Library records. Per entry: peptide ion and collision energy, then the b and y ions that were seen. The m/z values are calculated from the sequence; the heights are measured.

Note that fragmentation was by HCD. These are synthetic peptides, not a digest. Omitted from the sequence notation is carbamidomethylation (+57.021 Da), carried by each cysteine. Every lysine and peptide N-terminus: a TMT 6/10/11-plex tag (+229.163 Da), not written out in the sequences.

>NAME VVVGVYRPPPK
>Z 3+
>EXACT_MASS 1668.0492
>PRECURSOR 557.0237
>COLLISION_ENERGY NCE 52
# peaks
237.1679=0.11 y2(2+)
285.6943=0.14 y3(2+)
329.2386=1.00 b1
334.2206=0.02 y4(2+)
376.2757=0.71 y1
428.3070=0.60 b2
473.3285=0.73 y2
501.8185=0.01 b7(2+)
527.3754=0.24 b3
570.3813=0.33 y3
584.3969=0.57 b4
667.4340=0.11 y4
683.4653=0.13 b5
846.5287=0.03 b6
986.5984=0.01 y6
1142.6884=0.01 y8

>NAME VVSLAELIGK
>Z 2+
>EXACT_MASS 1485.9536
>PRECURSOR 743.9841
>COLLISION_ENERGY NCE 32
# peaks
329.2386=0.98 b1
376.2757=0.25 y1
428.3070=0.69 b2
433.2972=1.00 y2
515.3391=0.44 b3
546.3813=0.56 y3
628.4232=0.45 b4
659.4653=0.48 y4
699.4603=0.47 b5
788.5079=0.46 y5
828.5028=0.66 b6
859.5450=0.61 y6
941.5869=0.66 b7
972.6291=0.24 y7
1054.6710=0.48 b8
1059.6611=0.66 y8
1111.6924=0.12 b9
1158.7295=0.78 y9

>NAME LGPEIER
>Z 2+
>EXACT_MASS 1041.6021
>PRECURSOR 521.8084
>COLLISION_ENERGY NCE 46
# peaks
175.1190=1.00 y1
304.1616=0.08 y2
322.1741=0.02 y5(2+)
343.2543=0.29 b1
400.2757=0.55 b2
417.2456=0.19 y3
497.3285=0.03 b3
546.2882=0.02 y4
626.3711=0.48 b4
643.3409=0.05 y5
700.3624=0.14 y6
739.4551=0.04 b5

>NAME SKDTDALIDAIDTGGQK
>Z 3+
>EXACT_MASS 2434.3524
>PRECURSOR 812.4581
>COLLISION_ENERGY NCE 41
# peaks
317.2022=0.02 b1
337.7337=0.01 b2(2+)
376.2757=0.21 y1
395.2472=0.26 b3(2+)
445.7710=0.02 b4(2+)
503.2845=1.00 b5(2+)
504.3343=0.04 y2
538.8030=0.48 b6(2+)
561.3558=0.09 y3
595.3451=0.30 b7(2+)
618.3773=0.15 y4
651.8871=0.05 b8(2+)
709.4006=0.35 b9(2+)
719.4249=0.16 y5
744.9191=0.03 b10(2+)
789.4871=0.04 b3
834.4518=0.13 y6
947.5359=0.03 y7
1005.5617=0.11 b5
1018.5731=0.03 y8
1076.5988=0.06 b6
1133.6000=0.02 y9
1189.6829=0.03 b7
1417.7938=0.02 b9

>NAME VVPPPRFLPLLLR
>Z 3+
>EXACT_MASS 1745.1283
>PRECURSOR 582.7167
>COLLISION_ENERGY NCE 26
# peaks
175.1190=0.56 y1
306.2156=0.06 y5(2+)
329.2386=0.19 b1
362.7576=0.04 y6(2+)
428.3070=0.43 b2
438.2869=0.32 b6(2+)
511.8211=0.07 b7(2+)
568.3631=0.45 b8(2+)
611.4239=0.33 y5
659.9215=0.41 y11(2+)
673.4315=0.34 b10(2+)
709.4557=0.43 y12(2+)
724.5080=0.10 y6
729.9736=0.72 b11(2+)
786.5156=1.00 b12(2+)
871.5764=0.27 y7

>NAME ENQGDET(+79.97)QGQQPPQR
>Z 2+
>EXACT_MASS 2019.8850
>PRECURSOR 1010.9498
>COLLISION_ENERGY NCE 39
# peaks
175.1190=0.25 y1
359.2128=0.46 b1
400.2303=0.15 y3
473.2557=0.28 b2
497.2831=1.00 y4
601.3143=0.20 b3
773.3627=0.62 b5
810.4217=0.21 y7
902.4053=0.18 b6
938.4802=0.23 y8

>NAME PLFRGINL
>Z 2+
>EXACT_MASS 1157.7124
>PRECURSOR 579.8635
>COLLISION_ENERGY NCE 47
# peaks
132.1019=0.22 y1
246.1448=0.13 y2
327.2230=0.05 b1
372.2419=0.22 b4(2+)
400.7527=0.13 b5(2+)
440.3070=1.00 b2
514.3162=0.12 b7(2+)
572.3515=0.10 y5
587.3754=0.53 b3
719.4199=0.10 y6
832.5040=0.05 y7

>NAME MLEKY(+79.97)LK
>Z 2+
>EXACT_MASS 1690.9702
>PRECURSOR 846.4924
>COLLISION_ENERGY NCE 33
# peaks
361.2107=0.78 b1
376.2757=1.00 y1
474.2948=0.46 b2
480.8013=0.04 b4(2+)
489.3598=0.25 y2
545.3273=0.31 y4(2+)
602.3161=0.08 b5(2+)
603.3373=0.47 b3
609.8486=0.06 y5(2+)
658.8581=0.19 b6(2+)
666.3906=0.40 y6(2+)
732.3895=0.31 y3
960.5953=0.18 b4
1089.6473=0.16 y4
1203.6249=0.10 b5
1218.6899=0.04 y5
1316.7090=0.12 b6
1331.7740=0.12 y6